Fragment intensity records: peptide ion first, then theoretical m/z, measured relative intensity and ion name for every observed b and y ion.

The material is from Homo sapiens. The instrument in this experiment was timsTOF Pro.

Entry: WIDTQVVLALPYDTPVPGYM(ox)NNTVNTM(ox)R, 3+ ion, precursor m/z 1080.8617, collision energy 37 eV
537.245 84 y4
715.314 100 y12++
743.372 48 b6
955.525 88 b8
1026.562 61 b9
1051.469 88 y18++
1108.012 61 y19++
1139.646 49 b10
1249.606 50 y22++

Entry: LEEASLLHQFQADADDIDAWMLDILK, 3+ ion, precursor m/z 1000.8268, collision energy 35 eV
488.308 45 y4
601.392 31 y5
643.330 47 b6
648.833 70 b11++
732.432 48 y6
741.865 46 b13++
756.414 27 b7
759.879 28 y13++
777.383 67 b14++
892.410 100 b16++
918.512 30 y7
948.952 36 b17++
989.549 25 y8
1006.466 26 b18++
1041.984 33 b19++
1104.576 15 y9
1257.086 89 b22++
1314.600 47 b23++
1332.687 16 y11
1447.714 31 y12
1633.778 12 y14

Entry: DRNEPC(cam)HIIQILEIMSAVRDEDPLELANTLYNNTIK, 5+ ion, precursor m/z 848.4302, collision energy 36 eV
258.114 71 b4++
260.197 74 y2
568.269 100 b9++
589.330 86 y5
752.394 75 y6
772.304 61 b6
809.904 65 b13++
865.478 21 y7
866.446 69 b14++
966.525 57 y8
1080.568 20 y9
1318.134 41 b22++

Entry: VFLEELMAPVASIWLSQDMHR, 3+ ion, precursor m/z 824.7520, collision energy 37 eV
247.144 31 b2
312.178 24 y2
360.228 24 b3
443.218 13 y3
489.271 50 b4
536.753 42 y8++
558.245 18 y4
593.295 28 y9++
618.313 25 b5
672.330 21 y11++
686.304 16 y5
731.397 16 b6
770.390 100 y13++
773.336 14 y6
805.909 52 y14++
862.438 16 b7
871.429 57 y15++
886.420 9 y7
927.971 36 y16++
933.475 18 b8
992.493 27 y17++
1057.014 18 y18++
1072.499 17 y8
1113.556 22 y19++
1185.583 20 y9
1272.615 26 y10
1343.652 11 y11

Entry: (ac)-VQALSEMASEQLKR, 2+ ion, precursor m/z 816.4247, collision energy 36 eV
270.145 80 b2
341.182 100 b3
454.266 32 b4
1178.583 7 y10
1291.667 20 y11
1362.705 14 y12

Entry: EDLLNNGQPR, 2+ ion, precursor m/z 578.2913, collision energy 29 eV
245.077 42 b2
272.172 53 y2
358.161 30 b3
457.252 41 y4
471.245 11 b4
571.295 100 y5
585.288 22 b5
685.338 61 y6
798.422 28 y7
911.506 15 y8
1026.533 33 y9

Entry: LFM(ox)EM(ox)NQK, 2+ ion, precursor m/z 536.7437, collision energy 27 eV
389.214 45 y3
536.250 67 y4
537.238 100 b4
665.292 41 y5
684.273 59 b5
812.328 45 y6

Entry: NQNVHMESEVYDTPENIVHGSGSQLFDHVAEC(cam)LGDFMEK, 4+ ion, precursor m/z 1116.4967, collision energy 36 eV
718.321 87 y12++
724.320 52 b6
1000.936 97 b17++
1069.437 31 b9
1113.993 100 y20++